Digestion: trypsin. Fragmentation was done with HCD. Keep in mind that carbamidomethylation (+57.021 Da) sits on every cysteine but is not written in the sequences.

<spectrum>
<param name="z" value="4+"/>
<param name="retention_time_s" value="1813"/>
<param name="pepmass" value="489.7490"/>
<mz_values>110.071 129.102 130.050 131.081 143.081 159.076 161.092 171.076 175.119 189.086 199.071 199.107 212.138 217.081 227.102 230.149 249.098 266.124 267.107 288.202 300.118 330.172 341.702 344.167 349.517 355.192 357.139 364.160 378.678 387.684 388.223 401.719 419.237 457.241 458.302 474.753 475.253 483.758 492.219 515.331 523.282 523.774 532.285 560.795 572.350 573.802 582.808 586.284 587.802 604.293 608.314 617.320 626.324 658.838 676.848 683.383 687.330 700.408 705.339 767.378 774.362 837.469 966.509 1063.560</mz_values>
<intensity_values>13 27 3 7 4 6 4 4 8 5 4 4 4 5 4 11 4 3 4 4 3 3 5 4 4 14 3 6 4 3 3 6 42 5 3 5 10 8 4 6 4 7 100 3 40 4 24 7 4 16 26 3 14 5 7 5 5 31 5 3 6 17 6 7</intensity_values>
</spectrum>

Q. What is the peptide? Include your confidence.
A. TKSASETSTPEHQGGGLLR (98%)

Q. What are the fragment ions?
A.
532.285	y10++
419.237	y8++
572.350	y6
700.408	y7
582.808	y11++
837.469	y8
604.293	b6
626.324	y12++
355.192	y10+++
110.071	imm H
230.149	b2
475.253	b5
175.119	y1
483.758	y9++
523.774	y10-NH3++
676.848	y13++
1063.560	y10
131.081	SA-CO internal
586.284	b6-H2O
364.160	PEH internal
966.509	y9
515.331	y5
159.076	SA internal
774.362	b8-H2O
189.086	TS internal
474.753	y9-H2O++
705.339	b7
683.383	y7-NH3
687.330	b7-H2O
457.241	b5-H2O
217.081	SE internal
288.202	y2
573.802	y11-H2O++
249.098	EH-H2O internal
171.076	TS-H2O internal
199.107	TP internal
492.219	PEHQ internal
161.092	TS-CO internal
227.102	PE internal
199.071	SE-H2O internal
523.282	y10-H2O++
212.138	b2-H2O
267.107	EH internal
344.167	b7-H2O++
387.684	b8-H2O++
266.124	HQ internal
617.320	y12-H2O++

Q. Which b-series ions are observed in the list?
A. b2, b5, b6 and b7.

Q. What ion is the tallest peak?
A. m/z 532.285 is assigned as y10++, that is, the last 10 residues (PEHQGGGLLR), charge 2+.

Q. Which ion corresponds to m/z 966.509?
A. The annotation at m/z 966.509 is y9, which stands for the last 9 residues (EHQGGGLLR), charge 1+.

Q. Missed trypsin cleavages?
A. The missed-cleavage count is 1, with no cut after K2.